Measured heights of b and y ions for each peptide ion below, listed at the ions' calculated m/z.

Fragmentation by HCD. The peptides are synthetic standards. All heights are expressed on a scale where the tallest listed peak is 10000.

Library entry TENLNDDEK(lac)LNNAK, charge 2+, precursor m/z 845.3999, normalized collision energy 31
231.098,10000 <b_2>
345.140,9595 <b_3>
1232.575,6079 <y_10>
446.236,5986 <y_4>
1118.532,4790 <y_9>
559.320,4724 <y_5>
332.193,2817 <y_3>
1003.505,2708 <y_8>
759.436,2581 <y_6>
458.225,2479 <b_4>
147.113,2451 <y_1>
218.150,2076 <y_2>
888.479,1676 <y_7>
1345.659,1471 <y_11>
1459.702,1194 <y_12>
572.267,691 <b_5>
673.333,294 <y_11 2+>
687.294,184 <b_6>
1543.687,80 <b_13>
444.743,79 <y_7 2+>
931.364,79 <b_8>
1131.480,65 <b_9>
772.347,63 <b_13 2+>
1244.564,61 <b_10>
616.791,61 <y_10 2+>
502.256,58 <y_8 2+>
566.244,55 <b_9 2+>
1358.607,35 <b_11>

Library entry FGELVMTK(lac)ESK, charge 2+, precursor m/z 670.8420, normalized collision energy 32
504.276,10000 <y_8 2+>
795.392,3870 <y_6>
334.140,3438 <b_3>
894.460,2759 <y_7>
205.097,2722 <b_2>
447.224,1798 <b_4>
664.351,1698 <y_5>
1007.544,1235 <y_8>
563.304,780 <y_4>
1193.608,756 <y_10>
1136.587,661 <y_9>
234.145,476 <y_2>
147.113,468 <y_1>
363.187,373 <y_3>
554.273,211 <b_9 2+>
546.292,127 <b_5>
568.797,76 <y_9 2+>
447.734,29 <y_7 2+>
778.380,29 <b_7>
597.308,16 <y_10 2+>

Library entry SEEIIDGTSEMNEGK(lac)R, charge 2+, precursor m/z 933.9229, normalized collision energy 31
346.124,10000 <b_3>
459.209,4578 <b_4>
217.082,3442 <b_2>
1295.553,1693 <y_11>
1180.526,1504 <y_10>
1408.637,1132 <y_12>
432.257,1108 <y_3>
675.342,1036 <y_5>
1022.457,779 <y_8>
806.383,406 <y_6>
1123.505,360 <y_9>
175.119,327 <y_1>
561.299,217 <y_4>
935.425,193 <y_7>
687.320,166 <b_6>
572.293,118 <b_5>
562.256,86 <y_9 2+>
375.235,74 <y_2>
744.341,46 <b_7>
1692.727,19 <b_15>
648.280,17 <y_11 2+>
1650.764,12 <y_14>

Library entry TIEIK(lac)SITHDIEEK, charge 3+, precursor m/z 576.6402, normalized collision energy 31
215.139,10000 <b_2>
636.328,4180 <y_10 2+>
757.391,3547 <y_12 2+>
1071.532,3425 <y_9>
147.113,3281 <y_1>
276.155,2610 <y_2>
871.416,2595 <y_7>
692.870,1730 <y_11 2+>
518.282,1550 <y_4>
536.269,1309 <y_9 2+>
344.182,1247 <b_3>
770.368,1232 <y_6>
405.198,969 <y_3>
633.309,965 <y_5>
984.500,851 <y_8>
1271.648,829 <y_10>
436.211,608 <y_7 2+>
492.753,336 <y_8 2+>
857.498,230 <b_7>
385.688,225 <y_6 2+>
726.883,219 <b_12 2+>
744.414,105 <b_6>
813.933,101 <y_13 2+>
457.266,97 <b_4>
1384.732,50 <y_11>
1210.631,33 <b_10>
372.711,23 <b_6 2+>
203.103,21 <y_3 2+>
662.361,13 <b_11 2+>
657.382,8 <b_5>

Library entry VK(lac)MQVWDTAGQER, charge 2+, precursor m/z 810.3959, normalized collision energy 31
300.192,10000 <b_2>
1320.600,7490 <y_11>
962.433,5913 <y_8>
660.804,4285 <y_11 2+>
661.326,3496 <y_6>
175.119,3484 <y_1>
489.242,2705 <y_4>
1189.560,2324 <y_10>
1061.501,2098 <y_9>
559.291,1709 <b_4>
531.254,1268 <y_9 2+>
304.162,1255 <y_2>
776.353,1213 <y_7>
658.359,1072 <b_5>
431.232,1034 <b_3>
560.279,446 <y_5>
432.220,352 <y_3>
1316.630,331 <b_11>